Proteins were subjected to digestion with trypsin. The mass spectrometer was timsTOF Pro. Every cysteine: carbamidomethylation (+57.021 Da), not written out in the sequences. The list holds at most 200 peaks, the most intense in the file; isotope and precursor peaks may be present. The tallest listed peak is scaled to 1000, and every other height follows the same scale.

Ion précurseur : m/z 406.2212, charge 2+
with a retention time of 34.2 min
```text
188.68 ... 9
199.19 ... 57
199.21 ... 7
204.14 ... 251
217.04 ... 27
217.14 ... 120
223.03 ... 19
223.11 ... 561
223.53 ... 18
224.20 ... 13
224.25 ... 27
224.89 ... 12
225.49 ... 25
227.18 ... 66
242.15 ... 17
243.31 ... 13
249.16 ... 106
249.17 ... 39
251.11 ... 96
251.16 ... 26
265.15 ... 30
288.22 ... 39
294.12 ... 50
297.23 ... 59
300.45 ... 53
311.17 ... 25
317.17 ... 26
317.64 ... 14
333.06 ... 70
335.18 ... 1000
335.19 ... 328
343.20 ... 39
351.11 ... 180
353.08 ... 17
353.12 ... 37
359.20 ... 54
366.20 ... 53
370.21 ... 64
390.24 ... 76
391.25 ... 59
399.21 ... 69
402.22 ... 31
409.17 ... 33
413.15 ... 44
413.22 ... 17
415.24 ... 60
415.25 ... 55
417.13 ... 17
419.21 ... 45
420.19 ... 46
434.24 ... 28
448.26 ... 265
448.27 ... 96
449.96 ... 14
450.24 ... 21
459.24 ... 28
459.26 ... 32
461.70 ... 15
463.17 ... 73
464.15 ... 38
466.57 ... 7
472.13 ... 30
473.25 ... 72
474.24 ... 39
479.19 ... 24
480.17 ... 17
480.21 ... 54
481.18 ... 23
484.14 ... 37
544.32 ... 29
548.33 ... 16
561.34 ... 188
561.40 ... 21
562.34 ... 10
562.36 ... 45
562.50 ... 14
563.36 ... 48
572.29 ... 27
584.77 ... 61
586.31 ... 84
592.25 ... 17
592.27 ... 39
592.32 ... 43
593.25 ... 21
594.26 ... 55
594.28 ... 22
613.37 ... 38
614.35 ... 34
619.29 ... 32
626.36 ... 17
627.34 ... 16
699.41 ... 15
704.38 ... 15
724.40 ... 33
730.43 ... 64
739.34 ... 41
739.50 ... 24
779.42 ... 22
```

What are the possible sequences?
- SYLIMGK [good]

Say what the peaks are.
y2 204.14, y3 335.18, y4 448.26, y5 561.34, y6 724.40, y3-H2O 317.17, y5-NH3 544.32, b4-H2O 459.26, a2 223.11, internal-LIMG 415.24, y5 M+1 562.34

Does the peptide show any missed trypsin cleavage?
None.